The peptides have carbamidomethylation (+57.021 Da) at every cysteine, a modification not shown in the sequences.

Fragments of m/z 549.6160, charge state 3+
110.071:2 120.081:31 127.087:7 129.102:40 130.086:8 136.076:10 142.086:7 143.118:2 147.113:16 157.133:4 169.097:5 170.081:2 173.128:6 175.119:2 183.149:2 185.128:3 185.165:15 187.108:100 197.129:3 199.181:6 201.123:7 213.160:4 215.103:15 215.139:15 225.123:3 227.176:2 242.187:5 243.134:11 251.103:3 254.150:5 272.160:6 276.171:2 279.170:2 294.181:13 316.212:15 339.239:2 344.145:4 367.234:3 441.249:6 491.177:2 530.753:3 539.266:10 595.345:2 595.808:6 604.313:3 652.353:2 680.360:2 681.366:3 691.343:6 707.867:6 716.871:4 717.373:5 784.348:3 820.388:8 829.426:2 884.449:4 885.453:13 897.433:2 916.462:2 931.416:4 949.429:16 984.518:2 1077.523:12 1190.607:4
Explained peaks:
- immonium F, 120.081
- y1-H2O, 129.102
- y1-NH3, 130.086
- immonium Y, 136.076
- y1, 147.113
- a2, 187.108
- internal LL-CO, 199.181
- b2, 215.103
- internal EL-CO, 215.139
- internal EL-H2O, 225.123
- internal LL, 227.176
- internal LK, 242.187
- internal EL, 243.134
- internal SY, 251.103
- y2-H2O, 276.171
- y2, 294.181
- b3, 344.145
- y3, 441.249
- y8-NH3^2+, 530.753
- y8^2+, 539.266
- y9^2+, 595.808
- y4, 604.313
- y10^2+, 652.353
- y5, 691.343
- y11-H2O^2+, 707.867
- y11^2+, 716.871
- y11^2+ 13C, 717.373
- y6, 820.388
- y7-H2O, 931.416
- y7, 949.429
- y8, 1077.523
- y9, 1190.607
Putative IDs:
1. DVELLKEESYFFK - 99%
Mods: none; Chemical formula: C78H115N15O24; Monoisotopic mass: 1645.8239 Da; Backbone bonds with an ion: 11 of 12; Measured neutral mass: 1645.826 Da; Stretches of unproven order: D1-V2

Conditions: The peptides come from proteins digested with trypsin. Precursors were fragmented using HCD; instrument: Orbitrap Exploris 480.